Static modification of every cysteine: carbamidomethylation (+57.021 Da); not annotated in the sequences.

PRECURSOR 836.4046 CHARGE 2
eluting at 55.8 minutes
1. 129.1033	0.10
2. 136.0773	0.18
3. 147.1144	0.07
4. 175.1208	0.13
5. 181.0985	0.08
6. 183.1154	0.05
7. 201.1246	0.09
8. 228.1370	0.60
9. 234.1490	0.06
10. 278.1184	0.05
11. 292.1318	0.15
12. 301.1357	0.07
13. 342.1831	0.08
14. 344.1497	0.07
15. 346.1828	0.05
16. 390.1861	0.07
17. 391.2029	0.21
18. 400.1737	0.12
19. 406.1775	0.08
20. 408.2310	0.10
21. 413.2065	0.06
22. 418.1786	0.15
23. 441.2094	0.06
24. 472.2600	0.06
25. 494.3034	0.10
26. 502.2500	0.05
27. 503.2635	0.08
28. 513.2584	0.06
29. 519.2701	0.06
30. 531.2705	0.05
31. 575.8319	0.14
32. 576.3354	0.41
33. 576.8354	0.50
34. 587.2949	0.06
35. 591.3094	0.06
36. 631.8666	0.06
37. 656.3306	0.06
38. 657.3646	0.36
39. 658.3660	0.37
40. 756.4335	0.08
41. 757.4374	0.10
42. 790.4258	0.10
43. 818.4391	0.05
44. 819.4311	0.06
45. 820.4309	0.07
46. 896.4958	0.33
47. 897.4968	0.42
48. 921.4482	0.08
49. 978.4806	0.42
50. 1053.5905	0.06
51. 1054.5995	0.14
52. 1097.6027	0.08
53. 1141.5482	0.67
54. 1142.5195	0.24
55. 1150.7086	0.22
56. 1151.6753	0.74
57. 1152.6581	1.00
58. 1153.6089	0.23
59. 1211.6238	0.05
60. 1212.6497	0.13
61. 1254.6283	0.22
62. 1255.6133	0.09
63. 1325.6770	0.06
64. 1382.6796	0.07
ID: TGMGAIYGMAQTTVDR
Conf.: 0.99
Modified residues: none
Elemental formula: C69H114N20O24S2
Monoisotopic mass: 1670.7756 Da
Share of listed intensity explained: 23%
Cleavages seen: 9 of 15
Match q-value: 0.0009
Protein match: Sphingosine-1-phosphate lyase 1 (SGPL1, O95470)
Residues: 520-535
Species: Homo sapiens
Neutral mass: 1670.795 Da
Cleavage: one end was not made by the enzyme
Matched peaks: y1 175.1208 | y5 591.3094 | y7 790.4258 | y8 921.4482 | y9 978.4806 | y10 1141.5482 | y11 1254.6283 | y12 1325.6770 | y13 1382.6796 | b5 418.1786 | b6 531.2705 | y4-18 472.2600 | b5-18 400.1737 | b6-18 513.2584 | a5 390.1861 | imm(Y) 136.0773

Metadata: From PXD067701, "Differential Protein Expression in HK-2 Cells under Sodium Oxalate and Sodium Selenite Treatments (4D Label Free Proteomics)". Sample from Homo sapiens. Recorded for this sample: strain: HK-2; material: cells; treatment: sodium oxalate. Protein digestion was performed with trypsin. MS instrument: Q Exactive | fragmentation: HCD.